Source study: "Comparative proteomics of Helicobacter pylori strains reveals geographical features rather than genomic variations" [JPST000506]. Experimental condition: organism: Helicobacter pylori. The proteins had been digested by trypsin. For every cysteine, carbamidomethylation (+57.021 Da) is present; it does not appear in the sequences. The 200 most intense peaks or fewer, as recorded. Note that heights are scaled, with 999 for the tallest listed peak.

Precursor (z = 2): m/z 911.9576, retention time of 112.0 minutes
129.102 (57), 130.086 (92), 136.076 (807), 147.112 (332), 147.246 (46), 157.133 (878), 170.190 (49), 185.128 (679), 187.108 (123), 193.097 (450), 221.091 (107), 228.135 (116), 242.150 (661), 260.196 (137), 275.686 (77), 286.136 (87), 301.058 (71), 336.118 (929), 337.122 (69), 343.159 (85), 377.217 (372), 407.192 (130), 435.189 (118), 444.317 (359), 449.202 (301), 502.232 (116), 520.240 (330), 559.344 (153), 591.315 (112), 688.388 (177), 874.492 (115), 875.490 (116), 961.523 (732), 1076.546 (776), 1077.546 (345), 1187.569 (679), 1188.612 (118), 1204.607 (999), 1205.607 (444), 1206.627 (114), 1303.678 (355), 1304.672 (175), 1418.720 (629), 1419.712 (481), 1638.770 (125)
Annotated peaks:
  147.112 y1
  260.196 y2
  444.317 y4
  559.344 y5
  688.388 y6
  874.492 y8
  961.523 y9
  1076.546 y10
  1204.607 y11
  1303.678 y12
  1638.770 y15
  185.128 b2
  242.150 b3
  520.240 b5
  129.102 y1-H2O
  130.086 y1-NH3
  1187.569 y11-NH3
  502.232 b5-H2O
  157.133 a2
  187.108 int. SV
  193.097 int. GY-CO
  221.091 int. GY
  228.135 int. VQ
  336.118 int. GYD
  343.159 int. DVQ
  435.189 int. GYDV
  449.202 int. LGYD
  136.076 Imm-Y
  337.122 int. GYD M+1
  875.490 y8 M+1
  1077.546 y10 M+1
  1205.607 y11 M+1
  1304.672 y12 M+1
Peptide call: ALGYDVQDSSVEDALIK
Confidence: 50%
Also possible: ALGYDVQDSSVEDALLK - 50%
These differ only by I and L, which have the same mass.